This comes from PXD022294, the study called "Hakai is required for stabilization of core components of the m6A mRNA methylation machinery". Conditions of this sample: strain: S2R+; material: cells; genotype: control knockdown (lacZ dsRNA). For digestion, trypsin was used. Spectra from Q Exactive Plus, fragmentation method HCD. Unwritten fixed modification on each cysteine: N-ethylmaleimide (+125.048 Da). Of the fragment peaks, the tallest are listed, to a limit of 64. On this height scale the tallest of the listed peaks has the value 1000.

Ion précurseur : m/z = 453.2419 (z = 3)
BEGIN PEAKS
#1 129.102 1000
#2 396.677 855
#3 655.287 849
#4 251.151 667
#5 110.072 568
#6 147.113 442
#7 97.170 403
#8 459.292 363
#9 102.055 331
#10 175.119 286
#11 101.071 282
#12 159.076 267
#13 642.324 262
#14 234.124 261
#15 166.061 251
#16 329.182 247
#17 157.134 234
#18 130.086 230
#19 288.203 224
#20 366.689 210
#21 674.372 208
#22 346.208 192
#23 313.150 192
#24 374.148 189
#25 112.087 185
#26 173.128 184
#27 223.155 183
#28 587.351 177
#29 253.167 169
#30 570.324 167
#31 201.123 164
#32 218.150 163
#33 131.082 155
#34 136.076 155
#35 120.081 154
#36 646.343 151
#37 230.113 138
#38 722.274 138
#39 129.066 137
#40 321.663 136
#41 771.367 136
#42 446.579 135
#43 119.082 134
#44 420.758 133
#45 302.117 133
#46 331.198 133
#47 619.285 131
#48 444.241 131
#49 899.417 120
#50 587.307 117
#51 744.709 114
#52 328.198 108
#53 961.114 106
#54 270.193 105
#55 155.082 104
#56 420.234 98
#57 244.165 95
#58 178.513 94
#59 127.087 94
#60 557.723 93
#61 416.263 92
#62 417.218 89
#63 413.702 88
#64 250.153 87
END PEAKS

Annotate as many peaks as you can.
immonium Q = 101.071, immonium E = 102.055, immonium R-NH3 = 112.087, b2-NH3++ = 127.087, y1-H2O+ = 129.102, y1-NH3+ = 130.086, y1+ = 147.113, y2-NH3+ = 201.123, y2+ = 218.150, b2-NH3+ = 253.167, b2+ = 270.193, b5-NH3++ = 313.150, b5++ = 321.663, y3-H2O+ = 328.198, y3-NH3+ = 329.182, y3+ = 346.208, y4+ = 459.292, y5-NH3+ = 570.324, y5+ = 587.351, b5+ = 642.324, b6+ = 771.367, b7+ = 899.417

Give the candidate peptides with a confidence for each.
LREQDEQLQAK (confident)

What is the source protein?
LD23155p (Rbpn-5, Q9W2M0), residues 225 to 235.